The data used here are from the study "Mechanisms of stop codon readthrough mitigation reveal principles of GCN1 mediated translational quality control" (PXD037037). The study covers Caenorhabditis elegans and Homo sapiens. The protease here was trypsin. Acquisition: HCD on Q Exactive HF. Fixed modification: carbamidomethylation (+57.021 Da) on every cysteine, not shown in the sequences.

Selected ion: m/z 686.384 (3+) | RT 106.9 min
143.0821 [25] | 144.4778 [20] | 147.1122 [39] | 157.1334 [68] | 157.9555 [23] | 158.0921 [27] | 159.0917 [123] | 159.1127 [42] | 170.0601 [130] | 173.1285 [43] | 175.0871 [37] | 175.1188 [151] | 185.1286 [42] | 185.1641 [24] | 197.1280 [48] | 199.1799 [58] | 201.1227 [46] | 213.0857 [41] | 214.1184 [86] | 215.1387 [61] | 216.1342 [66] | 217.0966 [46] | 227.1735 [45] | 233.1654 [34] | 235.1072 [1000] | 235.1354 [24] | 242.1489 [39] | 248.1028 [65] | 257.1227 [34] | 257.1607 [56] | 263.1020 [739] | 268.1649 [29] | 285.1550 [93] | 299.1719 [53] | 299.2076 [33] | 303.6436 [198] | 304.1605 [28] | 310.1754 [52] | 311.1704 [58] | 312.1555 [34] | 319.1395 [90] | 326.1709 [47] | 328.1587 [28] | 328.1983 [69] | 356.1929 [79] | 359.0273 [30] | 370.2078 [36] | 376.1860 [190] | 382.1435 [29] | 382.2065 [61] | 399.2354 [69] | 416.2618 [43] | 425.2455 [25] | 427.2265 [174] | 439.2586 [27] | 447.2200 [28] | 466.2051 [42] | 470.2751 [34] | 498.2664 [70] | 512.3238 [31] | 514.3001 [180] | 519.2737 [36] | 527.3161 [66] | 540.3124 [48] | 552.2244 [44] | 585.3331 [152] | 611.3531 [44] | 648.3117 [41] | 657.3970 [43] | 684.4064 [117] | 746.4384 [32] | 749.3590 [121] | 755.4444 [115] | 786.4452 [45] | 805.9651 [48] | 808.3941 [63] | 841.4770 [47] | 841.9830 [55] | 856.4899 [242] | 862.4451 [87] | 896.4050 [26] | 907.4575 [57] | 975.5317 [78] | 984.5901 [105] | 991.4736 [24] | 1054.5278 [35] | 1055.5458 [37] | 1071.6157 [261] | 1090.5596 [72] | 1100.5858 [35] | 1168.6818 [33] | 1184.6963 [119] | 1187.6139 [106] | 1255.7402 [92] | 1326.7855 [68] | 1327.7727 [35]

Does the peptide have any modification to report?
None to report.

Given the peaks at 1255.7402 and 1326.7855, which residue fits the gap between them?
A residue mass of 71.0371, that of alanine (A), matches the observed gap of 71.0453.

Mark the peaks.
175.1188 is y1+ | 304.1605 is y2+ | 514.3001 is y4+ | 585.3331 is y5+ | 684.4064 is y6+ | 755.4444 is y7+ | 856.4899 is y8+ | 984.5901 is y9+ | 1071.6157 is y10+ | 1184.6963 is y11+ | 1255.7402 is y12+ | 1326.7855 is y13+ | 805.9651 is y17++ | 841.4770 is y18++ | 263.1020 is b2+ | 376.1860 is b3+ | 447.2200 is b4+ | 158.0921 is y1-NH3+ | 399.2354 is y3-H2O+ | 527.3161 is y10-H2O++ | 1055.5458 is b12-H2O+ | 235.1072 is a2+ | 143.0821 is internal AA | 157.1334 is internal LA-CO | 173.1285 is internal IS-CO | 185.1286 is internal LA | 201.1227 is internal IS | 214.1184 is internal GGV | 216.1342 is internal SK | 242.1489 is internal LAG | 268.1649 is internal VAP | 285.1550 is internal AGGV | 299.1719 is internal LAGG | 841.9830 is y18++ M+1

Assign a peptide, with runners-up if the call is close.
DFLAGGVAAAISKTAVAPIER
How sure: 99%

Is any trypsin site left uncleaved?
1, after K13.

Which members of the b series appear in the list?
b2, b3 and b4.

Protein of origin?
ADP/ATP translocase 2 (SLC25A5, P05141, Homo sapiens), residues 11 to 31.